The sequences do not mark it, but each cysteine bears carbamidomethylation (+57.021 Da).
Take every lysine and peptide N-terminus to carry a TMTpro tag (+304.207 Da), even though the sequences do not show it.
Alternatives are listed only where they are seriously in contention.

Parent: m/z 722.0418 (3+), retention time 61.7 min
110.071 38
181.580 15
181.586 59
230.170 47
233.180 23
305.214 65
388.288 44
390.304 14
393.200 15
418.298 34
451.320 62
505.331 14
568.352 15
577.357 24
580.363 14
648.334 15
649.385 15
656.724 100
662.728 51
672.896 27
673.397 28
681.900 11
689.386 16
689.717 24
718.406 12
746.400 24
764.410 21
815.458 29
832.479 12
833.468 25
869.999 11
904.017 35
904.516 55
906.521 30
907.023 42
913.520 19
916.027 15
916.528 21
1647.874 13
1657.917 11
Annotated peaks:
| m/z | ion |
|---|---|
| 451.320 | y1 +K |
| 580.363 | y2 +E |
| 418.298 | b1 +L |
| 505.331 | b2 +S |
| 649.385 | y3-H3PO4 |
| 833.468 | y5-H3PO4 |
| 568.352 | b5-H3PO4^2 |
| 390.304 | a1 |
| 689.386 | precursor-H3PO4^3 |
| 305.214 | whole tag |
| 689.717 | precursor-H3PO4^3 M+1 |
Candidates, best first: {"LSS[Phospho]EKPSS[Phospho]EK": "fair, 80%", "LSS[Phospho]EKPS[Phospho]SEK": "speculative, 15%"}
Same sequence; the site is what is uncertain.
Source protein: RNA-binding protein, putative (PF3D7_0416000, Q8I1S7); Position in protein: 30-39; Taxon: Plasmodium falciparum

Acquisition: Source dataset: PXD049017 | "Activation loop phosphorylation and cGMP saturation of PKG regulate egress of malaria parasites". The sample material stems from Plasmodium falciparum 3D7. Recorded for this sample: strain: 3D7; material: schizonts; treatment: compound 2 for 2 h then washout for 15 min; extract: phosphopeptides (SMOAC TiO2 and Fe-NTA), high pH reversed-phase fraction; tmt mix: PKG-GFP control, pkg T695A and pkg T695E lines (rapamycin treated), 3 biological x 2 technical replicates; fraction: 4. Protein cleavage by trypsin. Tandem mass spectra were obtained on Orbitrap Eclipse by means of HCD fragmentation.